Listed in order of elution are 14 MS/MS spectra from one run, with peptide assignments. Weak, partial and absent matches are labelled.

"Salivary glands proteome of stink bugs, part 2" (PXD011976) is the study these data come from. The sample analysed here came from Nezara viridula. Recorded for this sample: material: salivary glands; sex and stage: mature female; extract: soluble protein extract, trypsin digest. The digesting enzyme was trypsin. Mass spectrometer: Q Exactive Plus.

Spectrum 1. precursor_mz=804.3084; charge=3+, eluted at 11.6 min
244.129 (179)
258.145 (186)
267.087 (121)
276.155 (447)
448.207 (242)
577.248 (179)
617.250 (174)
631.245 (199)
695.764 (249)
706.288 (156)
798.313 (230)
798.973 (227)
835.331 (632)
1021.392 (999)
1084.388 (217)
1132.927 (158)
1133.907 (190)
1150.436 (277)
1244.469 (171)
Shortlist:
1. KN(+0.98)GNKDDDDEEEGEEEEGDEK	80%
Matched peaks: 244.129 b(2); 258.145 y(2)-H2O; 276.155 y(2); 448.207 y(4); 577.248 y(5); 631.245 b(11)++; 695.764 b(12)++; 706.288 y(6); 798.313 p-H2O+++; 835.331 y(7); 1021.392 y(9); 1084.388 y(19)++; 1150.436 y(10); 1244.469 b(11)-NH3

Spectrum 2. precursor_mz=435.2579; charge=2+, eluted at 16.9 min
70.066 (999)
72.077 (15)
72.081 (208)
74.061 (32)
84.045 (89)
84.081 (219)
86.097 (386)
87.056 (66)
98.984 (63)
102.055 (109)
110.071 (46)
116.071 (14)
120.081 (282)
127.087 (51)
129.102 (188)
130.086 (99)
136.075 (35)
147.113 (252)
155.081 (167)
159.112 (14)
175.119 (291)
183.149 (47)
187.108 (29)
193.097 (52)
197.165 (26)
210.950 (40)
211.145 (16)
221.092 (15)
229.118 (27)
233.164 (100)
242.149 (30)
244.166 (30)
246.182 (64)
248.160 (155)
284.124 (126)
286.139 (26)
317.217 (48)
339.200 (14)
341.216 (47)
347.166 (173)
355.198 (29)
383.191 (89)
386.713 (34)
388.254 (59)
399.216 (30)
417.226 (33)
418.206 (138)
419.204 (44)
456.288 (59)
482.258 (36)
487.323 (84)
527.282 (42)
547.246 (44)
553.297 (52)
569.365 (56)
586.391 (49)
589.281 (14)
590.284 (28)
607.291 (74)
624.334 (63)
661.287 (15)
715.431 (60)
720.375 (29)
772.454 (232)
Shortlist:
1. PGEVVAAVK	99%
Precursor mass error: -0.7 ppm
Bond coverage: 8 of 8
From protein: NADP-dependent oxidoreductase domain-containing protein (NEZAVI_LOCUS9871, A0A9P0HEW4)
Species: Nezara viridula
Matched peaks: 70.066 imm(P); 72.081 imm(V); 84.045 imm(E-H2O); 84.081 imm(K-NH3); 102.055 imm(E); 127.087 a(2); 129.102 y(1)-H2O; 130.086 y(1)-NH3; 147.113 y(1); 155.081 b(2); 229.118 internal EV; 242.149 internal VAA; 244.166 y(5)++; 246.182 y(2); 284.124 b(3); 286.139 internal GEV; 317.217 y(3); 341.216 internal VVAA; 355.198 a(4); 383.191 b(4); 388.254 y(4); 482.258 b(5); 487.323 y(5); 553.297 b(6); 569.365 y(6)-NH3; 586.391 y(6); 624.334 b(7); 715.431 y(7); 772.454 y(8)

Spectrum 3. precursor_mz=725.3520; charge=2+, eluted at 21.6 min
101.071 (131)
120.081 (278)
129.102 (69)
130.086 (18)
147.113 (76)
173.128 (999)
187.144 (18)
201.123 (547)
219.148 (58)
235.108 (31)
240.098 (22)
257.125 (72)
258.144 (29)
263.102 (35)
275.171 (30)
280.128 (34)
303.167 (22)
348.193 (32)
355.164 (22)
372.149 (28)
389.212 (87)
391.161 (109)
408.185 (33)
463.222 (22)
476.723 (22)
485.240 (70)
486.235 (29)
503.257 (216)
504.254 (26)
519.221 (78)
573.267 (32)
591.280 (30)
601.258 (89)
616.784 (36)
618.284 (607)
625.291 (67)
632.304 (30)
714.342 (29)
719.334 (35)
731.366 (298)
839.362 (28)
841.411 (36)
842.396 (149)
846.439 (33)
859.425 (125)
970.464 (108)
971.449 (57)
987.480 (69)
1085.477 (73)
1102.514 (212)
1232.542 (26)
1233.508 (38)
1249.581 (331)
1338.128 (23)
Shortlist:
1. TVFDQQIN(+0.98)NNQK	95%
Precursor mass error: -0.1 ppm
Bond coverage: 10 of 11
From protein: Uncharacterized protein (NEZAVI_LOCUS7254, A0A9P0H8W5)
Species: Nezara viridula
Matched peaks: 101.071 imm(Q); 120.081 imm(F); 129.102 y(1)-H2O; 130.086 y(1)-NH3; 147.113 y(1); 173.128 a(2); 201.123 b(2); 235.108 internal FD-CO; 257.125 internal QQ; 258.144 y(2)-NH3; 263.102 internal FD; 275.171 y(2); 348.193 b(3); 372.149 internal DQQ; 389.212 y(3); 391.161 internal FDQ; 463.222 b(4); 486.235 y(4)-NH3; 503.257 y(4); 519.221 internal FDQQ; 573.267 b(5)-H2O; 591.280 b(5); 601.258 y(5)-NH3; 616.784 y(10)-NH3++; 618.284 y(5); 625.291 y(10)++; 714.342 y(6)-NH3; 719.334 b(6); 731.366 y(6); 842.396 y(7)-NH3; 859.425 y(7); 970.464 y(8)-NH3; 987.480 y(8); 1085.477 y(9)-NH3; 1102.514 y(9); 1232.542 y(10)-NH3; 1249.581 y(10)

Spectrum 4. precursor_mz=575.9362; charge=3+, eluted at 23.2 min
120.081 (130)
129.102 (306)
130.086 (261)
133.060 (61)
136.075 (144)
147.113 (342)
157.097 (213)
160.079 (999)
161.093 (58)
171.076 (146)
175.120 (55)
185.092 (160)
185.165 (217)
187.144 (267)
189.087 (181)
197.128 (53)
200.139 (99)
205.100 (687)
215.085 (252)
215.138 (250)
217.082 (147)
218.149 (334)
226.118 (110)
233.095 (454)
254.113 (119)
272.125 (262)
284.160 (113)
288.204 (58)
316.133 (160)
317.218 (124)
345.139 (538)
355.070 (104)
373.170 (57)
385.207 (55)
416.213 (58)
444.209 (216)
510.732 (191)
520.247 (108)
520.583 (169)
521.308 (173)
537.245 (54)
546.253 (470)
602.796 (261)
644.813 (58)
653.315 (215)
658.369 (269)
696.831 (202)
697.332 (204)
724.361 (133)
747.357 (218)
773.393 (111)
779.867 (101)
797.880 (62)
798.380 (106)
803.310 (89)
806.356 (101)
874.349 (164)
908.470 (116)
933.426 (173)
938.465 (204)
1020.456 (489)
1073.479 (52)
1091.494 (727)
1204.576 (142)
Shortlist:
1. MTTSTIASC(+57.02)DHGFVAK	99%
Precursor mass error: +0.3 ppm
Bond coverage: 14 of 15
From protein: Uncharacterized protein (NEZAVI_LOCUS849, A0A9P0E6S1)
Species: Nezara viridula
Matched peaks: 120.081 imm(F); 129.102 y(1)-H2O; 130.086 y(1)-NH3; 147.113 y(1); 161.093 internal TS-CO; 171.076 internal TS-H2O; 187.144 internal TI-CO; 189.087 internal TS; 197.128 internal TI-H2O; 200.139 y(2)-H2O; 205.100 a(2); 215.085 b(2)-H2O; 215.138 internal TI; 218.149 y(2); 233.095 b(2); 316.133 b(3)-H2O; 317.218 y(3); 510.732 y(9)++; 521.308 y(5); 537.245 y(10)-H2O++; 546.253 y(10)++; 602.796 y(11)++; 653.315 y(12)++; 658.369 y(6); 696.831 y(13)++; 697.332 y(13)++ iso1; 747.357 y(14)++; 773.393 y(7); 797.880 y(15)++; 798.380 y(15)++ iso1; 933.426 y(8); 1020.456 y(9); 1073.479 y(10)-H2O; 1091.494 y(10); 1204.576 y(11)

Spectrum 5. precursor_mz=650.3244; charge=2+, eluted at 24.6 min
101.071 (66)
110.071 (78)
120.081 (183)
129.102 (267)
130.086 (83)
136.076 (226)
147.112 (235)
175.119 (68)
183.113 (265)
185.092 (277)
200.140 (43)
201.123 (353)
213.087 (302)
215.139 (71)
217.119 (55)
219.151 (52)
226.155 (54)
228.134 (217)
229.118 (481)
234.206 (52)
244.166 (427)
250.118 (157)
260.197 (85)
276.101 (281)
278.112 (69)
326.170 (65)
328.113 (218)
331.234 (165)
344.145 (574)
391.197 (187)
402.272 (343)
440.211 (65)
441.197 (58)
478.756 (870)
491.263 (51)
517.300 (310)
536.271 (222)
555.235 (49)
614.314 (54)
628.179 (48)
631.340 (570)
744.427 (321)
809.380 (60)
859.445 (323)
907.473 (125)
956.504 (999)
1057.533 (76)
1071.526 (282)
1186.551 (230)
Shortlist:
1. LDDPDLNN(+0.98)AALK	95%
Precursor mass error: -0.9 ppm
Bond coverage: 11 of 11
From protein: Death-associated protein 1 (NEZAVI_LOCUS3767, A0A9P0EFV4)
Species: Nezara viridula
Matched peaks: 129.102 y(1)-H2O; 130.086 y(1)-NH3; 147.112 y(1); 185.092 internal DP-CO; 200.140 internal LN-CO; 201.123 a(2); 213.087 internal DP; 228.134 internal LN; 229.118 b(2); 260.197 y(2); 326.170 internal PDL; 328.113 internal DDP; 331.234 y(3); 344.145 b(3); 402.272 y(4); 440.211 internal PDLN; 441.197 b(4); 478.756 y(9)++; 517.300 y(5); 536.271 y(10)++; 614.314 y(6)-NH3; 631.340 y(6); 744.427 y(7); 859.445 y(8); 956.504 y(9); 1071.526 y(10); 1186.551 y(11)

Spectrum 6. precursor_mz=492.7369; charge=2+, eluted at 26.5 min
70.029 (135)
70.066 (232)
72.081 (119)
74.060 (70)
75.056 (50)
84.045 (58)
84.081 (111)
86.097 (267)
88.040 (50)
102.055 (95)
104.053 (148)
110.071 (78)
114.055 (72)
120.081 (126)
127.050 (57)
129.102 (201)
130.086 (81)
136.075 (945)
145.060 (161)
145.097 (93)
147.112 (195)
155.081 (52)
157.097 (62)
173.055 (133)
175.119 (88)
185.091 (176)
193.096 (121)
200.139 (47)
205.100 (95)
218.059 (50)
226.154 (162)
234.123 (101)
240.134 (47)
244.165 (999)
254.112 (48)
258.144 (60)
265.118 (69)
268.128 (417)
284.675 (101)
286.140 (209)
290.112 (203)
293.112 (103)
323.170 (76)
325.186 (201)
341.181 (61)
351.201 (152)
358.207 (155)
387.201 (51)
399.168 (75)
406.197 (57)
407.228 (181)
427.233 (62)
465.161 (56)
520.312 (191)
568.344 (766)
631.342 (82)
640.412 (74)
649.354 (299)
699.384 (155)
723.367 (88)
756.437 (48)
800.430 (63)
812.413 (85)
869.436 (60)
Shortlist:
1. N(+0.98)GYELYPK	99%
Precursor mass error: -0.8 ppm
Bond coverage: 7 of 7
From protein: Tripeptidyl-peptidase 2 (NEZAVI_LOCUS9684, A0A9P0HEE7)
Species: Nezara viridula
Matched peaks: 70.066 imm(P); 84.045 imm(E-H2O); 84.081 imm(K-NH3); 86.097 imm(L/I); 88.040 a(1); 102.055 imm(E); 129.102 y(1)-H2O; 130.086 y(1)-NH3; 136.075 imm(Y); 145.060 a(2); 147.112 y(1); 173.055 b(2); 226.154 y(2)-H2O; 244.165 y(2); 265.118 internal YE-CO; 293.112 internal YE; 406.197 internal YEL; 407.228 y(3); 465.161 b(4); 520.312 y(4); 631.342 y(5)-H2O; 649.354 y(5); 812.413 y(6); 869.436 y(7)

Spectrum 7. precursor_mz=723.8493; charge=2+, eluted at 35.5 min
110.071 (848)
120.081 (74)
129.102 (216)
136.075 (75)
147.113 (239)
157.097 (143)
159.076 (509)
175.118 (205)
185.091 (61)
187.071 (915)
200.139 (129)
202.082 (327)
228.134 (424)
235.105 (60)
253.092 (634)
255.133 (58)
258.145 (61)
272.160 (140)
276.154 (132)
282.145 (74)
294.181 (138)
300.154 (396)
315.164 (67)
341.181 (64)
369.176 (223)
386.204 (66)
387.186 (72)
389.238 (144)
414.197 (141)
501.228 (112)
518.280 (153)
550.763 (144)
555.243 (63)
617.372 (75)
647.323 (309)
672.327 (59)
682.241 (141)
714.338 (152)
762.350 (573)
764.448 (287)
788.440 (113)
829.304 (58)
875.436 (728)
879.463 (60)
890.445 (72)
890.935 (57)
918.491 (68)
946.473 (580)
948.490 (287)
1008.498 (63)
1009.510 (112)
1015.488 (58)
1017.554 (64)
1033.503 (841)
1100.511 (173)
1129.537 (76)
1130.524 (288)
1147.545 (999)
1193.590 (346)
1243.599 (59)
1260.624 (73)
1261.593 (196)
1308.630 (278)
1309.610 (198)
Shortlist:
1. HDGQEDFPFVVR selected as M+1	99%
Bond coverage: 7 of 11
From protein: Peptidase S1 domain-containing protein (NEZAVI_LOCUS9479, A0A9P0HD76)
Species: Nezara viridula
Matched peaks: 110.071 imm(H); 120.081 imm(F); 175.118 y(1); 253.092 b(2); 617.372 y(5); 682.241 b(6); 714.338 p-H2O++; 764.448 y(6); 829.304 b(7); 879.463 y(7); 1008.498 y(8); 1009.510 y(8) iso1; 1193.590 y(10); 1308.630 y(11)

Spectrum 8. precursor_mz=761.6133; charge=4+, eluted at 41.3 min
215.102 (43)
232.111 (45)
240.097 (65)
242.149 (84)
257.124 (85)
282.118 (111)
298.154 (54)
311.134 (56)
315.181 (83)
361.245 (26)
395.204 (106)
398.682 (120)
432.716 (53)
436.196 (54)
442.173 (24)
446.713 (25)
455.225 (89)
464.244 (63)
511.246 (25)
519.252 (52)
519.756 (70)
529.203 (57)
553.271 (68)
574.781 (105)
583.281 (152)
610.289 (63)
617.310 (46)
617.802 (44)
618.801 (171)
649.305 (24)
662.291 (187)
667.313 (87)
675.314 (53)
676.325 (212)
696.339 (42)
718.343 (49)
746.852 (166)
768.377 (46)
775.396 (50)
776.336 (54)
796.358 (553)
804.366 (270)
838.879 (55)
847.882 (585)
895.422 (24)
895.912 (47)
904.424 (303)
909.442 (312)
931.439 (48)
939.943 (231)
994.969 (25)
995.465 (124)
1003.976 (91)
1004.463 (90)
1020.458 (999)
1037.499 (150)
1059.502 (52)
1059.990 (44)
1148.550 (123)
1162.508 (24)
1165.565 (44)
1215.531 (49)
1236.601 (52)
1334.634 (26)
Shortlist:
1. SGHISANELQQALSN(+0.98)GTWKPFNPETC(+57.02)R	99%
Precursor mass error: -0.4 ppm
Bond coverage: 19 of 26
From protein: EF-hand domain-containing protein (NEZAVI_LOCUS8788, A0A9P0MNU4)
Species: Nezara viridula
Matched peaks: 242.149 internal LQ; 257.124 internal QQ; 282.118 b(3); 315.181 internal WK; 395.204 b(4); 398.682 b(8)++; 436.196 y(3); 446.713 b(9)-NH3++; 455.225 b(9)++; 519.252 b(10)++; 553.271 b(6); 574.781 y(9)++; 583.281 b(11)++; 610.289 b(12)-NH3++; 618.801 b(12)++; 649.305 b(7)-H2O; 662.291 y(5); 667.313 b(7); 718.343 y(11)++; 746.852 y(12)++; 776.336 y(6); 796.358 b(8); 804.366 y(13)++; 838.879 y(14)-H2O++; 847.882 y(14)++; 895.422 y(15)-H2O++; 895.912 y(15)-NH3++; 904.424 y(15)++; 909.442 b(9); 931.439 y(16)-NH3++; 939.943 y(16)++; 994.969 y(17)-H2O++; 995.465 y(17)-NH3++; 1003.976 y(17)++; 1020.458 y(8); 1037.499 b(10); 1148.550 y(9); 1165.565 b(11); 1236.601 b(12); 1334.634 y(10)

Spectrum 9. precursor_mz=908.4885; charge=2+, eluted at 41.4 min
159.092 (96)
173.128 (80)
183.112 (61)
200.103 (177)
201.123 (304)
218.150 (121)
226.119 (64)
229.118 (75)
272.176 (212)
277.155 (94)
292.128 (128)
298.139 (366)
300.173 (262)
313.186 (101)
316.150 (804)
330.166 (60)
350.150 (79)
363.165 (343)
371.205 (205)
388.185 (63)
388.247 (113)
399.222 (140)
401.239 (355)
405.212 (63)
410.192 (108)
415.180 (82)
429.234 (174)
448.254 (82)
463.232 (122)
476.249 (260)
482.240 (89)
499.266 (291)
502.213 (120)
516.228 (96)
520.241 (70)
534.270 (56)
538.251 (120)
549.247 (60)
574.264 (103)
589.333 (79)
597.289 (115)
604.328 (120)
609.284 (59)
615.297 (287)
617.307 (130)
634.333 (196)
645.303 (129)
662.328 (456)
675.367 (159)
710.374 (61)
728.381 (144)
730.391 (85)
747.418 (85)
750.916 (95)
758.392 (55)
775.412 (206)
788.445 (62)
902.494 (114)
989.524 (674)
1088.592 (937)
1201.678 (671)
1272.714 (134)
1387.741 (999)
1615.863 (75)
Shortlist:
1. VTDIN(+0.98)AIVSNLATDAVAK	99%
Precursor mass error: -0.1 ppm
Bond coverage: 12 of 17
From protein: Neuropeptide (NEZAVI_LOCUS15768, A0A9P0MZJ6)
Species: Nezara viridula
Matched peaks: 173.128 a(2); 183.112 b(2)-H2O; 201.123 b(2); 218.150 y(2); 229.118 internal DI; 298.139 b(3)-H2O; 316.150 b(3); 330.166 internal TDI; 399.222 internal N(+0.98)AIV; 401.239 a(4); 415.180 internal DIN(+0.98)A; 429.234 b(4); 597.289 b(6)-H2O; 604.328 y(6); 615.297 b(6); 675.367 y(7); 710.374 b(7)-H2O; 728.381 b(7); 750.916 y(15)++; 788.445 y(8); 902.494 y(9); 989.524 y(10); 1088.592 y(11); 1201.678 y(12); 1272.714 y(13); 1387.741 y(14); 1615.863 y(16)

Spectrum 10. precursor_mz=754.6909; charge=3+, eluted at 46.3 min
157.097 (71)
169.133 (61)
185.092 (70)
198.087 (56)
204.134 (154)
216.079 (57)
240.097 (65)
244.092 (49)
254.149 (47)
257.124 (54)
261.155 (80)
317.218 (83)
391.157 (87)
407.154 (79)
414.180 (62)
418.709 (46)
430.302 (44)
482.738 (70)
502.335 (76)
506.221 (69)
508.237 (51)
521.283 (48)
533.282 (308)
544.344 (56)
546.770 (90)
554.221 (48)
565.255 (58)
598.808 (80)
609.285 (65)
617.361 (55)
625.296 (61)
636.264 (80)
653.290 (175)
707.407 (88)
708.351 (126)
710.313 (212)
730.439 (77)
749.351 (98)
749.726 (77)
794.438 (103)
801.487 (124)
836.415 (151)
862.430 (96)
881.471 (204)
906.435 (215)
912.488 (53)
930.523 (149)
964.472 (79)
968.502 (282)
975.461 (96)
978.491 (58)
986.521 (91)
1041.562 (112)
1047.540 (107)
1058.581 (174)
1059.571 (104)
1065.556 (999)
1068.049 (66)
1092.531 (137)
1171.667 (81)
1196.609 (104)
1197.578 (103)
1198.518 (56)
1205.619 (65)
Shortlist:
1. FN(+0.98)QYVGPVC(+57.02)MPSSSYNLLGK	95%
Precursor mass error: +0.5 ppm
Bond coverage: 14 of 19
From protein: Peptidase S1 domain-containing protein (NEZAVI_LOCUS10082, A0A9P0HFB8)
Species: Nezara viridula
Matched peaks: 157.097 internal VG; 185.092 internal PS; 204.134 y(2); 244.092 internal N(+0.98)Q; 254.149 internal VGP; 317.218 y(3); 391.157 b(3); 407.154 internal N(+0.98)QY; 414.180 internal GPVC(+57.02); 430.302 y(4); 506.221 internal N(+0.98)QYV; 533.282 y(10)++; 544.344 y(5); 554.221 b(4); 625.296 a(5); 636.264 b(5)-NH3; 653.290 b(5); 707.407 y(6); 710.313 b(6); 794.438 y(7); 881.471 y(8); 906.435 b(8); 968.502 y(9); 1047.540 y(10)-H2O; 1065.556 y(10)

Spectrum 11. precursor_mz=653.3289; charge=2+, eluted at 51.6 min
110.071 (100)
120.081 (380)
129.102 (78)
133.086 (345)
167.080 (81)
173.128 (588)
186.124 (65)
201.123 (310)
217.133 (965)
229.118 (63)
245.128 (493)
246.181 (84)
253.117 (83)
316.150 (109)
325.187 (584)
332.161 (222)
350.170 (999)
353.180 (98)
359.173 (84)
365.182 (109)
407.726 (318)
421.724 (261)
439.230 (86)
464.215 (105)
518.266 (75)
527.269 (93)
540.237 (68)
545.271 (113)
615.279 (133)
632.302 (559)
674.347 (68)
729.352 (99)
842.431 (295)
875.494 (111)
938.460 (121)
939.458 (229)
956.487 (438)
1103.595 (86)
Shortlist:
1. SPSVFNPINPFS	99%
Precursor mass error: +2.4 ppm
Bond coverage: 6 of 11
From protein: Uncharacterized protein (NEZAVI_LOCUS6753, A0A9P0MEV9)
Species: Nezara viridula
Matched peaks: 120.081 imm(F); 167.080 b(2)-H2O; 217.133 internal PF-CO; 245.128 internal PF; 253.117 y(2); 325.187 internal NPI; 332.161 y(3)-H2O; 350.170 y(3); 353.180 b(4)-H2O; 359.173 internal FNP; 439.230 internal NPIN; 464.215 y(4); 518.266 b(5); 545.271 internal PSVFN; 615.279 b(6)-NH3; 632.302 b(6); 674.347 y(6); 729.352 b(7); 842.431 b(8); 938.460 b(9)-H2O; 939.458 b(9)-NH3; 956.487 b(9)

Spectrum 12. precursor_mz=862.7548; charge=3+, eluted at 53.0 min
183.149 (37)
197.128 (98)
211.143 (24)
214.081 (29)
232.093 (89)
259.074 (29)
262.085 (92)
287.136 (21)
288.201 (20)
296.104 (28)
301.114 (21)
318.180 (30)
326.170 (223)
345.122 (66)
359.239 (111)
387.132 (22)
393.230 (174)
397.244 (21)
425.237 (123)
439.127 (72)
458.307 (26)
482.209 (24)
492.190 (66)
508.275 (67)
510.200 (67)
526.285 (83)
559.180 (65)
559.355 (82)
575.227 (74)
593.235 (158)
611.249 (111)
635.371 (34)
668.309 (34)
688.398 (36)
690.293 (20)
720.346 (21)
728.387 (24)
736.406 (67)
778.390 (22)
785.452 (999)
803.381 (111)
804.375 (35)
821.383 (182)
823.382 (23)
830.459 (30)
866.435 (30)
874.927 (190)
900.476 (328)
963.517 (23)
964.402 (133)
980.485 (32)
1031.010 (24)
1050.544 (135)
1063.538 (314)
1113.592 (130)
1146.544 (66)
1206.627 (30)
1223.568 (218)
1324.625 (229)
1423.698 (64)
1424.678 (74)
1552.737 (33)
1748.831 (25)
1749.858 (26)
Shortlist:
1. SGSMFTPIP(+15.99)VEVTC(+57.02)YDPETVALR selected as M+1	85%
2. SGSMFTP(+15.99)IPVEVTC(+57.02)YDPETVALR selected as M+1	5%
Bond coverage: 16 of 22
From protein: Eukaryotic translation initiation factor 3 subunit F (NEZAVI_LOCUS1421, A0A9P0E838)
Species: Nezara viridula
Matched peaks (best match): 183.149 internal PI-CO; 211.143 internal PI; 214.081 b(3)-H2O; 232.093 b(3); 262.085 internal TC(+57.02); 288.201 y(2); 345.122 b(4)-H2O; 359.239 y(3); 393.230 y(7)++; 425.237 internal TPIP(+15.99); 439.127 internal C(+57.02)YD; 458.307 y(4); 482.209 a(5); 492.190 b(5)-H2O; 510.200 b(5); 559.355 y(5); 593.235 b(6)-H2O; 611.249 b(6); 688.398 y(6); 690.293 b(7)-H2O; 785.452 y(7); 803.381 b(8)-H2O; 821.383 b(8); 900.476 y(8); 1063.538 y(9); 1223.568 y(10); 1324.625 y(11); 1423.698 y(12); 1552.737 y(13)

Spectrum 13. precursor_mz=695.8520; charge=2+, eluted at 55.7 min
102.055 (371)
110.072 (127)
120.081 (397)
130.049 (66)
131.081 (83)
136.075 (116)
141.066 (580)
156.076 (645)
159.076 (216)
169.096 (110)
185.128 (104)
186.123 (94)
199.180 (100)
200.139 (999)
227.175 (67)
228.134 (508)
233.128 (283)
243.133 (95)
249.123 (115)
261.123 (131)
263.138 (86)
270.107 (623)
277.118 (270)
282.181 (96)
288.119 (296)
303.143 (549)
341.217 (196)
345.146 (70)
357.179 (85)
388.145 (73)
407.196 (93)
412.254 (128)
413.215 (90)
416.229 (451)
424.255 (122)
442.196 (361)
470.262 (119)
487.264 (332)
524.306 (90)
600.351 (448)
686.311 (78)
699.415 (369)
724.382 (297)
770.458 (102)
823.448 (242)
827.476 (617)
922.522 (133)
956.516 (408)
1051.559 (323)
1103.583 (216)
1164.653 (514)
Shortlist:
1. GTEFEGAVIALFH	99%
Precursor mass error: -2.5 ppm
Bond coverage: 11 of 12
From protein: Translocon Sec61/SecY plug domain-containing protein (NEZAVI_LOCUS1936, A0A9P0E6C2)
Species: Nezara viridula
Matched peaks: 102.055 imm(E); 110.072 imm(H); 120.081 imm(F); 131.081 a(2); 141.066 b(2)-H2O; 156.076 y(1); 159.076 b(2); 185.128 internal IA; 228.134 internal GAV; 249.123 internal EF-CO; 270.107 b(3)-H2O; 277.118 internal EF; 288.119 b(3); 303.143 y(2); 341.217 internal GAVI; 357.179 internal EGAV; 416.229 y(3); 487.264 y(4); 600.351 y(5); 699.415 y(6); 770.458 y(7); 827.476 y(8); 956.516 y(9); 1103.583 y(10)

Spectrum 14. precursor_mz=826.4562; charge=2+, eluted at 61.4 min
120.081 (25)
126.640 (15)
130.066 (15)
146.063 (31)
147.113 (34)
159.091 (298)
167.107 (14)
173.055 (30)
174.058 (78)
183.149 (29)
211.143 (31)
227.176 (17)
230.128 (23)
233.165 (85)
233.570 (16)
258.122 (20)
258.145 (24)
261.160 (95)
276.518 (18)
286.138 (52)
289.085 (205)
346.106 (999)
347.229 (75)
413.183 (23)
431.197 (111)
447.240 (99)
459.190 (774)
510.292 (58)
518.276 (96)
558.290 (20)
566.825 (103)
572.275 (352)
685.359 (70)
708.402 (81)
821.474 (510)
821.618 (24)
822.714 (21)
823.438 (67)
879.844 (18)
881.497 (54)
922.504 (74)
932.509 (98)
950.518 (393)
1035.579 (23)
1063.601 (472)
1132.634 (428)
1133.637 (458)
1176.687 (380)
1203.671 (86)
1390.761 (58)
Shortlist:
1. LFWAPIVDSVYLAR selected as M+2	99%
Bond coverage: 7 of 13
From protein: Acetyl-coenzyme A transporter 1 (NEZAVI_LOCUS7351, A0A9P0H8V4)
Species: Nezara viridula
Matched peaks: 120.081 imm(F); 159.091 imm(W); 233.165 a(2); 261.160 b(2); 447.240 b(3); 518.276 b(4); 566.825 y(10)++; 708.402 y(6); 823.438 y(7); 922.504 y(8); 1035.579 y(9); 1132.634 y(10); 1133.637 y(10) iso1; 1203.671 y(11)